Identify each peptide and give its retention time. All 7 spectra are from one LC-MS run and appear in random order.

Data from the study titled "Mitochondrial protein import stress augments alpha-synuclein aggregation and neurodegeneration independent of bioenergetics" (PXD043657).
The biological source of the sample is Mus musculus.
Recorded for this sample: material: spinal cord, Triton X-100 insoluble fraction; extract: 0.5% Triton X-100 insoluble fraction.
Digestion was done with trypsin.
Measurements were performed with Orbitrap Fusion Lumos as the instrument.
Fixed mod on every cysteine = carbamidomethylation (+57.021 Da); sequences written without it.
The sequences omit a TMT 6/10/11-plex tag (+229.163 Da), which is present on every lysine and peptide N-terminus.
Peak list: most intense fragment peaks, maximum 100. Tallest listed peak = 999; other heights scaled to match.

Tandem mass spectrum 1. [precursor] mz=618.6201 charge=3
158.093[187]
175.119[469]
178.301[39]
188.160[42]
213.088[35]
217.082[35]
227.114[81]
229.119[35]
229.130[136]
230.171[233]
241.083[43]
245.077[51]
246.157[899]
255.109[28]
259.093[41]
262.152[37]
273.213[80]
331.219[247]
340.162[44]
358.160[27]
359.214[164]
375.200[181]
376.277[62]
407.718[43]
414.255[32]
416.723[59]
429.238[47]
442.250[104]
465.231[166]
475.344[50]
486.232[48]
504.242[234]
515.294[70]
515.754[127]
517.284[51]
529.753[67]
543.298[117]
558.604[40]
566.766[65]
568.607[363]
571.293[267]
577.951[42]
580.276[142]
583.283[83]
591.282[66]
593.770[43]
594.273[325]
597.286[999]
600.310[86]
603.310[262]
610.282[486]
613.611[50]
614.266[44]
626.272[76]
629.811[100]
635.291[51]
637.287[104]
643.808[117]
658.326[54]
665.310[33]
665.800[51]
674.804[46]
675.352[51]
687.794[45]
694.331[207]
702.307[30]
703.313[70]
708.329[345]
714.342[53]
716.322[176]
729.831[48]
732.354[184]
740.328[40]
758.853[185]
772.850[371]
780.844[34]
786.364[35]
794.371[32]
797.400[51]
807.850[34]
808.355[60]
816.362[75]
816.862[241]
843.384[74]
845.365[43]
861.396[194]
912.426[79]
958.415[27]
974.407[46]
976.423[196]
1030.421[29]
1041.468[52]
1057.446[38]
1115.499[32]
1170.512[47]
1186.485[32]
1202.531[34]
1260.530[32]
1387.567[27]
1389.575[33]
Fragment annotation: 175.12 -> y1; 246.16 -> y2; 375.20 -> y3; 504.24 -> y4; 603.31 -> y5; 732.35 -> y6; 861.40 -> y7; 976.42 -> y8; 566.77 -> y9²⁺; 610.28 -> y10²⁺; 674.80 -> y11²⁺; 359.21 -> b1; 635.29 -> b3; 626.27 -> b8²⁺; 740.33 -> b10²⁺; 158.09 -> y1-NH3; 229.13 -> y2-NH3; 486.23 -> y4-H2O; 714.34 -> y6-H2O; 843.38 -> y7-H2O; 958.42 -> y8-H2O; 1115.50 -> y9-NH3; 1202.53 -> y10-NH3; 665.80 -> y11-H2O²⁺; 442.25 -> b2-CH4SO; 571.29 -> b3-CH4SO; 658.33 -> b4-CH4SO; 331.22 -> a1; 597.29 -> precursor-CH4SO³⁺; 358.16 -> int EEV; 230.17 -> intact tag
Best hit: EM(ox)ESRDEEVEEAR (almost certain)
RT: 20.6 min

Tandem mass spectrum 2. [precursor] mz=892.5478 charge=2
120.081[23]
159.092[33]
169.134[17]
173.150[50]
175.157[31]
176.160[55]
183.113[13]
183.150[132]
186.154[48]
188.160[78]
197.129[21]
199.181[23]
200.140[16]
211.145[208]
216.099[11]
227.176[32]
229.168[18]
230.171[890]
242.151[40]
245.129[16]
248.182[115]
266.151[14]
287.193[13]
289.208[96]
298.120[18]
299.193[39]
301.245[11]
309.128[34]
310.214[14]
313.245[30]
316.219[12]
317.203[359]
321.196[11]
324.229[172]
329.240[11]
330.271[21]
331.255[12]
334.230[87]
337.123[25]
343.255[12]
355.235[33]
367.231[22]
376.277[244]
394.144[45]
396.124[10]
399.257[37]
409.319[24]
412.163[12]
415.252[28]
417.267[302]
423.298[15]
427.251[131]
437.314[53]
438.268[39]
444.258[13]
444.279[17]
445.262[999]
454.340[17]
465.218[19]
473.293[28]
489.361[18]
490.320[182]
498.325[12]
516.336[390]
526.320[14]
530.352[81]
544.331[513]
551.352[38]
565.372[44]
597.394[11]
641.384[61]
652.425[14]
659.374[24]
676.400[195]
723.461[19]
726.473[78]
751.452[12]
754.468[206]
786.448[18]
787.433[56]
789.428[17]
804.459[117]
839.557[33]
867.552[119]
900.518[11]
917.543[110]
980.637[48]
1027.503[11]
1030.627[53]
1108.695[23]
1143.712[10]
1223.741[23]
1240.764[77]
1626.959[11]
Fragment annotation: 376.28 -> y1; 490.32 -> y2; 676.40 -> y3; 804.46 -> y4; 917.54 -> y5; 1030.63 -> y6; 1143.71 -> y7; 1240.76 -> y8; 317.20 -> b1; 445.26 -> b2; 544.33 -> b3; 641.38 -> b4; 754.47 -> b5; 867.55 -> b6; 980.64 -> b7; 1108.70 -> b8; 473.29 -> y2-NH3; 659.37 -> y3-NH3; 786.45 -> y4-H2O; 787.43 -> y4-NH3; 900.52 -> y5-NH3; 1223.74 -> y8-NH3; 427.25 -> b2-H2O; 526.32 -> b3-H2O; 289.21 -> a1; 417.27 -> a2; 516.34 -> a3; 726.47 -> a5; 839.56 -> a6; 169.13 -> int VP-CO; 183.15 -> int PI-CO; 197.13 -> int VP; 199.18 -> int II-CO; 211.15 -> int PI; 227.18 -> int II; 242.15 -> int LQ; 310.21 -> int VPI; 324.23 -> int PII; 355.24 -> int ILQ; 423.30 -> int VPII; 437.31 -> int PIIL; 565.37 -> int PIILQ; 751.45 -> int PIILQW; 159.09 -> imm W; 230.17 -> intact tag
Best hit: SQVPIILQWNK (almost certain)
RT: 106.0 min

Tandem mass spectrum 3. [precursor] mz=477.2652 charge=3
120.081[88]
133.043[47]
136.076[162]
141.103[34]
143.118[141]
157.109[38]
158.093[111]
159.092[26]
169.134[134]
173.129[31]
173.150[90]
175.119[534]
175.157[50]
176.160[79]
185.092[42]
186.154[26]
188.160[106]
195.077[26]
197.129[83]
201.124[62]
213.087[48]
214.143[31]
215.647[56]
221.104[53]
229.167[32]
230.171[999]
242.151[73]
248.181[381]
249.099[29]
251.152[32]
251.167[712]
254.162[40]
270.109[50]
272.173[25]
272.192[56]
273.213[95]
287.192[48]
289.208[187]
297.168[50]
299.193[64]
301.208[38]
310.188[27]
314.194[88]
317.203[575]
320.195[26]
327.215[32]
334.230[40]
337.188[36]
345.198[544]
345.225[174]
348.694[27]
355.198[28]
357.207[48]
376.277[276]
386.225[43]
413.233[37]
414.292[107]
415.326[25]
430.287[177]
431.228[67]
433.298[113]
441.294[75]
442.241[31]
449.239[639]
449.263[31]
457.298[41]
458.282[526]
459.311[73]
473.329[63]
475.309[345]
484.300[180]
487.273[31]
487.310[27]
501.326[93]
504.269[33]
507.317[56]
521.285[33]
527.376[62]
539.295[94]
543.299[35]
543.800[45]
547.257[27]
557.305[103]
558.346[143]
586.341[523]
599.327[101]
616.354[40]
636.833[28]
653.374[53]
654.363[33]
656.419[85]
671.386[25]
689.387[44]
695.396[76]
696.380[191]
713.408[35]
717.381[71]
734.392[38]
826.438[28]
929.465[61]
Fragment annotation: 175.12 -> y1; 501.33 -> y4; 251.17 -> y4²⁺; 616.35 -> y5; 713.41 -> y6; 357.21 -> y6²⁺; 543.30 -> y9²⁺; 345.20 -> b1; 458.28 -> b2; 586.34 -> b3; 717.38 -> b4; 929.47 -> b6; 157.11 -> y1-H2O; 158.09 -> y1-NH3; 314.19 -> y2-NH3; 214.14 -> y3-NH3²⁺; 484.30 -> y4-NH3; 599.33 -> y5-NH3; 695.40 -> y6-H2O; 696.38 -> y6-NH3; 348.69 -> y6-NH3²⁺; 826.44 -> y7-H2O; 317.20 -> a1; 430.29 -> a2; 558.35 -> a3; 689.39 -> a4; 185.09 -> int PD-CO; 213.09 -> int PD; 242.15 -> int IQ; 270.11 -> int PDG; 327.22 -> int GIR; 442.24 -> int DGIR; 539.30 -> int PDGIR; 230.17 -> intact tag; 543.80 -> y9²⁺ M+1
Best hit: DIQMPDGIRR (almost certain)
RT: 67.1 min

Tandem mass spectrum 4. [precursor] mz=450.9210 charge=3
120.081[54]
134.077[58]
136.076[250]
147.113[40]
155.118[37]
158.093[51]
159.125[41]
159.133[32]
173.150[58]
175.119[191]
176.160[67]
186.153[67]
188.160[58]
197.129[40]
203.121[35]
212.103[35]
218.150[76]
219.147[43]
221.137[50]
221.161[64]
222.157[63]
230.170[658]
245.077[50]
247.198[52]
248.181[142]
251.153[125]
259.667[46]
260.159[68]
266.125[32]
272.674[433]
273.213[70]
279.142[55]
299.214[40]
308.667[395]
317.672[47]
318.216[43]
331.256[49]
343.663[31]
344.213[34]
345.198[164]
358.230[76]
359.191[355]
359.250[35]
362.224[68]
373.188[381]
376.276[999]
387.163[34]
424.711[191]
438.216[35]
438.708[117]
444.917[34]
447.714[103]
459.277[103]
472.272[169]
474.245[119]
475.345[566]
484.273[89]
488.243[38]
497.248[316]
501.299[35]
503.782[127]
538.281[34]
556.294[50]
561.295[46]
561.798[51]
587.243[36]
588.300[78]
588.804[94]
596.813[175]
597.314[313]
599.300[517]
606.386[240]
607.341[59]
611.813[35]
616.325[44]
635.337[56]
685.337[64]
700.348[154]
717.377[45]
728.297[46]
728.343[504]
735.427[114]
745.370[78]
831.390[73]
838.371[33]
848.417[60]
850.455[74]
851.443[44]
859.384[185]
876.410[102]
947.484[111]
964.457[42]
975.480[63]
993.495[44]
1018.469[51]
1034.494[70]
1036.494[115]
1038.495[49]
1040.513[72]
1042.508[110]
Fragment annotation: 376.28 -> y1; 475.35 -> y2; 606.39 -> y3; 735.43 -> y4; 850.46 -> y5; 503.78 -> y6²⁺; 345.20 -> b1; 501.30 -> b2; 251.15 -> b2²⁺; 616.33 -> b3; 308.67 -> b3²⁺; 745.37 -> b4; 373.19 -> b4²⁺; 876.41 -> b5; 438.71 -> b5²⁺; 975.48 -> b6; 488.24 -> b6²⁺; 359.25 -> y1-NH3; 484.27 -> b2-NH3; 599.30 -> b3-NH3; 728.34 -> b4-NH3; 859.38 -> b5-NH3; 717.38 -> a4; 848.42 -> a5; 947.48 -> a6; 444.92 -> precursor-H2O³⁺; 245.08 -> int DE; 230.17 -> intact tag
Best hit: DRDEMVK (almost certain)
RT: 37.5 min

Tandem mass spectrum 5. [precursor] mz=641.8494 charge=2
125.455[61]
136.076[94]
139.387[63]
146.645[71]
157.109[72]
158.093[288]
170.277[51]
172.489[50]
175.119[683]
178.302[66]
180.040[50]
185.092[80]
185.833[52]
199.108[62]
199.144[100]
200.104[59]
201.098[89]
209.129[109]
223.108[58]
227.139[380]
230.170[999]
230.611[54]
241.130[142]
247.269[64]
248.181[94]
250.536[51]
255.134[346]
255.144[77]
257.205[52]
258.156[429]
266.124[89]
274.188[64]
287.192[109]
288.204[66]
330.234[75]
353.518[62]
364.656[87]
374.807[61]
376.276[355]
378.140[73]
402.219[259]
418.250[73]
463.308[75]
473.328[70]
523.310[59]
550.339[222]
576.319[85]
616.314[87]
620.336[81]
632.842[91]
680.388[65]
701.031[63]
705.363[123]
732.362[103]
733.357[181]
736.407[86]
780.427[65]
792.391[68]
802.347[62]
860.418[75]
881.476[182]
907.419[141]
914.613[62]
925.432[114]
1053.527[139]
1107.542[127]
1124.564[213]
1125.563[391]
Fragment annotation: 376.28 -> y1; 463.31 -> y2; 550.34 -> y3; 780.43 -> y5; 881.48 -> y6; 287.19 -> b1; 402.22 -> b2; 733.36 -> b5; 907.42 -> b7; 705.36 -> a5; 632.84 -> precursor-H2O²⁺; 230.17 -> intact tag
Best hit: GDTTESSK (almost certain)
RT: 19.7 min

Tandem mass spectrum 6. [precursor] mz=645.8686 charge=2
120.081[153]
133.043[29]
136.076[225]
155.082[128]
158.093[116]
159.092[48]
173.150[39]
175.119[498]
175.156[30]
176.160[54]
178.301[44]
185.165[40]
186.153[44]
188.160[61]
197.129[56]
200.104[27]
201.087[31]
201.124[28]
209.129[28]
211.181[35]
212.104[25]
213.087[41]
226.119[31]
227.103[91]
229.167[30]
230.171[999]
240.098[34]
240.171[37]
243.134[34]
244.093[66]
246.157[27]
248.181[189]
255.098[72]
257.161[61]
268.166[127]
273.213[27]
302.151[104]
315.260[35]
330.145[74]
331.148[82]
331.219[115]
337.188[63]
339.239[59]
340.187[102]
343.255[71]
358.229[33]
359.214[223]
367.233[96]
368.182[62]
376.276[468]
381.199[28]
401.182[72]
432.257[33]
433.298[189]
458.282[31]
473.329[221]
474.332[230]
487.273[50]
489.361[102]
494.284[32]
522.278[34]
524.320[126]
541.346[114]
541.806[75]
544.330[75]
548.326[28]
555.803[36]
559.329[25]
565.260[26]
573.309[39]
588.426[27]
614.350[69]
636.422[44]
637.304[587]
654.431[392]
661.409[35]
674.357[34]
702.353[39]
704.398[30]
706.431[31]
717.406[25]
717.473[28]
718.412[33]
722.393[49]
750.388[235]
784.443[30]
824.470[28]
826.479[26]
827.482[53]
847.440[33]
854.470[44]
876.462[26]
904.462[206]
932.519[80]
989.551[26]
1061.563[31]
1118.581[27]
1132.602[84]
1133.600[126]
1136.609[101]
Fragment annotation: 175.12 -> y1; 541.35 -> y5; 654.43 -> y6; 932.52 -> y8; 359.21 -> b1; 522.28 -> b2; 637.30 -> b3; 750.39 -> b4; 847.44 -> b5; 904.46 -> b6; 158.09 -> y1-NH3; 257.16 -> y2-NH3; 524.32 -> y5-NH3; 331.22 -> a1; 494.28 -> a2; 722.39 -> a4; 876.46 -> a6; 268.17 -> int IPG; 367.23 -> int PGLV; 136.08 -> imm Y; 230.17 -> intact tag
Best hit: EYDIPGLVR (almost certain)
RT: 90.1 min

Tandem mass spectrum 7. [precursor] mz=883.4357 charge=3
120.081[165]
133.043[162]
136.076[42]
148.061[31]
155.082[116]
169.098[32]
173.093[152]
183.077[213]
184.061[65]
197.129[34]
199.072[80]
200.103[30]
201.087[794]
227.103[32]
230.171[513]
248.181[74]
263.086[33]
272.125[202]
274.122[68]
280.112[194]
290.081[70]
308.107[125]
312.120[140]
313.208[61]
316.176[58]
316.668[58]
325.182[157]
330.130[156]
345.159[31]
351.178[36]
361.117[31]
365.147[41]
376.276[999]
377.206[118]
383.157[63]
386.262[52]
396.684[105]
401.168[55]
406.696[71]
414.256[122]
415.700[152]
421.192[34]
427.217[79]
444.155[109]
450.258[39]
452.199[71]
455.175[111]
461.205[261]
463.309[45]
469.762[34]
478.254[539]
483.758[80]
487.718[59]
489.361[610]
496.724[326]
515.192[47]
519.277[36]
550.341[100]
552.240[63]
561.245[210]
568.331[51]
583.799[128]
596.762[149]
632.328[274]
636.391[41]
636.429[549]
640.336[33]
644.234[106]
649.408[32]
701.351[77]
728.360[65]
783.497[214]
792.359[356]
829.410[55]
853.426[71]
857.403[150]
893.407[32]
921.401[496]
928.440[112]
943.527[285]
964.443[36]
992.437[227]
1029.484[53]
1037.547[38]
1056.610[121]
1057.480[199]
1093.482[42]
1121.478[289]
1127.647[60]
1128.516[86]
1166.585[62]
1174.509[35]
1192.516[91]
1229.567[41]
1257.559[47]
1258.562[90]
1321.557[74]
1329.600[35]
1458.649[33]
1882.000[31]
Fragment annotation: 376.28 -> y1; 489.36 -> y2; 636.43 -> y3; 783.50 -> y4; 943.53 -> y5; 1056.61 -> y6; 1127.65 -> y7; 377.21 -> b1; 478.25 -> b2; 632.33 -> b4; 792.36 -> b5; 921.40 -> b6; 992.44 -> b7; 1121.48 -> b8; 1192.52 -> b9; 1321.56 -> b10; 414.26 -> b2-CH4SO; 568.33 -> b4-CH4SO; 728.36 -> b5-CH4SO; 857.40 -> b6-CH4SO; 928.44 -> b7-CH4SO; 1057.48 -> b8-CH4SO; 1128.52 -> b9-CH4SO; 1174.51 -> b9-H2O; 1257.56 -> b10-CH4SO; 450.26 -> a2; 893.41 -> a6; 964.44 -> a7; 1093.48 -> a8; 155.08 -> int PG; 173.09 -> int EA-CO; 183.08 -> int EA-H2O; 201.09 -> int EA; 272.13 -> int AEA; 274.12 -> int LC; 280.11 -> int CF-CO; 290.08 -> int CE; 308.11 -> int CF; 312.12 -> int EAE-H2O; 330.13 -> int EAE; 345.16 -> int ALC; 361.12 -> int CEA; 401.17 -> int EAEA; 421.19 -> int LCF; 444.16 -> int PGCE; 455.18 -> int CFF; 515.19 -> int PGCEA; 644.23 -> int PGCEAE; 120.08 -> imm F; 133.04 -> imm C(cam); 230.17 -> intact tag
Best hit: M(ox)TPGCEAEAEAEALCFFIK (almost certain)
RT: 126.3 min